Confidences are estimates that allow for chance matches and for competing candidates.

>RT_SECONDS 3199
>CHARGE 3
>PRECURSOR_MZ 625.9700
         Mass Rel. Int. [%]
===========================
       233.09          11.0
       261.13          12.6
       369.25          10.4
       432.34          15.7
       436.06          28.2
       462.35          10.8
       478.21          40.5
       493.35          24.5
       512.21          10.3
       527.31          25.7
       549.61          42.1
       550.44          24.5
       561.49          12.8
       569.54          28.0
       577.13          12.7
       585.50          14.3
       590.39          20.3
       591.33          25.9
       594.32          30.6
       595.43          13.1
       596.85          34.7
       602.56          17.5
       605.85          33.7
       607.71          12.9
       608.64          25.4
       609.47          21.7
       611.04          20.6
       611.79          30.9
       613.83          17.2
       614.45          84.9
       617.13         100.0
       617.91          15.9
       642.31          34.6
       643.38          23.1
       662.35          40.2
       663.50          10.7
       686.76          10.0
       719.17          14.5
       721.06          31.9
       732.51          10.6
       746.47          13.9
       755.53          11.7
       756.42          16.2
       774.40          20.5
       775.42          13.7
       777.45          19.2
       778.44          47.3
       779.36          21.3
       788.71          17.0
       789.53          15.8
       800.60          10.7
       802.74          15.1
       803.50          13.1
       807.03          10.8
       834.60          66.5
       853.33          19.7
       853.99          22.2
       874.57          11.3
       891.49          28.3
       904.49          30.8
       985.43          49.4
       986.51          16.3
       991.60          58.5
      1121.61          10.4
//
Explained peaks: y3+ at 369.25; y9++ at 493.35; y5+ at 527.31; y10++ at 549.61; b10++ at 561.49; y16+++ at 602.56; y6+ at 642.31; y13++ at 721.06; y7+ at 755.53; y14++ at 777.45; b7+ at 778.44; b7+ isotope at 779.36; y15++ at 834.60; b8+ at 891.49; y9+ at 985.43; y9+ isotope at 986.51; b10+ at 1121.61
Leading candidate: AHNIINDIN(+0.98)DIDGTGHR, probability 90%
Modifications: deamidation on N9
Monoisotopic mass: 1874.8871 Da
Mass error: +0.6 ppm
Matched intensity: 30%
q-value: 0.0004
Order not shown by the fragments: I5-D7, N9-D10, G13-T14, G15-R17

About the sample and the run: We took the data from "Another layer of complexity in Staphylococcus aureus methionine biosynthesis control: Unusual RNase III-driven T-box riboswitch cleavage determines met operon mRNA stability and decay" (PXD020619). Taxon: Staphylococcus aureus subsp. aureus str. Newman. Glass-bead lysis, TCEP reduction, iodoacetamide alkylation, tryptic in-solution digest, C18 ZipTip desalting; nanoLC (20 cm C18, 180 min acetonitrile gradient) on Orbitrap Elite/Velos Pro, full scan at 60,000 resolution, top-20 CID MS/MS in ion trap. Recorded for this sample: strain: Newman; material: cells; medium: chemically defined medium without methionine; treatment: methionine addition after methionine deprivation; dose: 10 mM methionine; time: 60 min after methionine addition; method: Orbitrap Elite, label-free. Enzymatic digestion was performed using trypsin. Fragmentation | CID. Fragment masses are of low resolution, good to about 0.5 m/z.